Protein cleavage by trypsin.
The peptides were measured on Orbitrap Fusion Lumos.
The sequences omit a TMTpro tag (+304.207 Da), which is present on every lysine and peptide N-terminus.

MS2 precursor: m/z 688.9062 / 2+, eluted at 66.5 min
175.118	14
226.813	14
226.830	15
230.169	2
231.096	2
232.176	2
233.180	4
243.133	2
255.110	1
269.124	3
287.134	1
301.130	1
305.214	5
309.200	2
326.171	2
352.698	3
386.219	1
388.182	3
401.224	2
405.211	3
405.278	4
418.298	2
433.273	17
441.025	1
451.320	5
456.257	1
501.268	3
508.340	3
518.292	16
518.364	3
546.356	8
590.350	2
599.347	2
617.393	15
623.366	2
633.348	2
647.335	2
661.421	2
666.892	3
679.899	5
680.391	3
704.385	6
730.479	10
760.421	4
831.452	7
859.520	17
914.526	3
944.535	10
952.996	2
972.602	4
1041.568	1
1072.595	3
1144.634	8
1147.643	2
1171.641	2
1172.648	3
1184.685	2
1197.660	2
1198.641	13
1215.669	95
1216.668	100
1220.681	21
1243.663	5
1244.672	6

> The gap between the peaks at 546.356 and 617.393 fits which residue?
The distance between the peaks is 71.037, which fits the residue mass of alanine (A), 71.037.

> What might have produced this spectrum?
QIALELTER
Probability correct: 99%
Alternative assignments: -

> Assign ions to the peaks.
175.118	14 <y1>
226.813	14 <unassigned>
226.830	15 <unassigned>
230.169	2 <unassigned>
231.096	2 <unassigned>
232.176	2 <unassigned>
233.180	4 <unassigned>
243.133	2 <unassigned>
255.110	1 <unassigned>
269.124	3 <unassigned>
287.134	1 <y2-NH3>
301.130	1 <unassigned>
305.214	5 <whole tag>
309.200	2 <unassigned>
326.171	2 <unassigned>
352.698	3 <unassigned>
386.219	1 <unassigned>
388.182	3 <y3-NH3>
401.224	2 <unassigned>
405.211	3 <y3>
405.278	4 <a1>
418.298	2 <unassigned>
433.273	17 <b1>
441.025	1 <unassigned>
451.320	5 <unassigned>
456.257	1 <unassigned>
501.268	3 <y4-NH3>
508.340	3 <unassigned>
518.292	16 <y4>
518.364	3 <a2>
546.356	8 <b2>
590.350	2 <unassigned>
599.347	2 <unassigned>
617.393	15 <b3>
623.366	2 <unassigned>
633.348	2 <unassigned>
647.335	2 <y5>
661.421	2 <unassigned>
666.892	3 <unassigned>
679.899	5 <prec-H2O(2+)>
680.391	3 <prec-NH3(2+)>
704.385	6 <unassigned>
730.479	10 <b4>
760.421	4 <y6>
831.452	7 <y7>
859.520	17 <b5>
914.526	3 <unassigned>
944.535	10 <y8>
952.996	2 <unassigned>
972.602	4 <b6>
1041.568	1 <unassigned>
1072.595	3 <unassigned>
1144.634	8 <unassigned>
1147.643	2 <unassigned>
1171.641	2 <unassigned>
1172.648	3 <unassigned>
1184.685	2 <b8-H2O>
1197.660	2 <unassigned>
1198.641	13 <unassigned>
1215.669	95 <unassigned>
1216.668	100 <unassigned>
1220.681	21 <unassigned>
1243.663	5 <unassigned>
1244.672	6 <unassigned>

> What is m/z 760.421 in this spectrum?
The peak at m/z 760.421 is the ion y6, which here means the last 6 residues (LELTER), charge 1+.

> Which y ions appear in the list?
y1, y3, y4, y5, y6, y7 and y8.